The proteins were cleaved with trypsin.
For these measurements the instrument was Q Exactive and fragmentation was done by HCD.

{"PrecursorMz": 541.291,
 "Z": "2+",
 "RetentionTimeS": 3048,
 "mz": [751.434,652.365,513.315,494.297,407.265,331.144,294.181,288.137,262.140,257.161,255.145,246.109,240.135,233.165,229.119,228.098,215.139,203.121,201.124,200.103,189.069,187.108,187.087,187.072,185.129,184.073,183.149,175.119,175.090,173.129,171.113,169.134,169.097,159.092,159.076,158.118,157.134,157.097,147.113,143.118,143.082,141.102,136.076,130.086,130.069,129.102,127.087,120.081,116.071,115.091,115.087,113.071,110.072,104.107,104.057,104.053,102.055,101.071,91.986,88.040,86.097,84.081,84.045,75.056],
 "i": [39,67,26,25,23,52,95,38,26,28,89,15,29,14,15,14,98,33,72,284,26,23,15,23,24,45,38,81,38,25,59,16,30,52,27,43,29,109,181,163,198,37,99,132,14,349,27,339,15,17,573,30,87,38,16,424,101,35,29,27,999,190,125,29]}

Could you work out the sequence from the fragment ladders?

The precursor at m/z 541.291 with charge 2+ has a neutral mass of 1080.567 Da.

The y series is read from the C-terminus and starts from water plus a proton (19.018):
y1 147.113: +128.095 = K
y2 294.181: +147.068 = F
y3 407.265: +113.084 = L/I
y4 494.297: +87.032 = S
y6 652.365: +158.068 = a gap (could be A + S, or G + T, in either order)
y7 751.434: +99.069 = V
From the final y ion to the full peptide (MH+): 330.14 = an open gap

b series, read from the N-terminus, starting from a proton (1.007):
b? 143.082: +142.075 = a gap consistent with A + A
b? 200.103: +57.021 = G
b? 331.144: +131.041 = M

Sequence with mass gaps: <142.075>GMV<158.068>SLFK. Leu and Ile weigh the same, so both are written L.

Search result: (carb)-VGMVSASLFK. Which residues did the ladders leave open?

142.075 = (carb)-V (calculated 142.074)
158.068 = SA (calculated 158.069)
Whole peptide: calculated 1080.564 Da, measured 1080.567.

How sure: highly likely, 85%
Peak identities:
K-NH3 immonium: 84.081
L/I immonium: 86.097
M immonium: 104.053
a(1): 115.087
F immonium: 120.081
y(1)-H2O: 129.102
y(1)-NH3: 130.086
b(1): 143.082
y(1): 147.113
int SA: 159.076
int VS-H2O: 169.097
int SL-CO: 173.129
int VS: 187.108
int GM: 189.069
b(2): 200.103
int SL: 201.124
int SAS-H2O: 228.098
int SAS: 246.109
int GMV: 288.137
y(2): 294.181
b(3): 331.144
y(3): 407.265
y(4): 494.297
y(6): 652.365
y(7): 751.434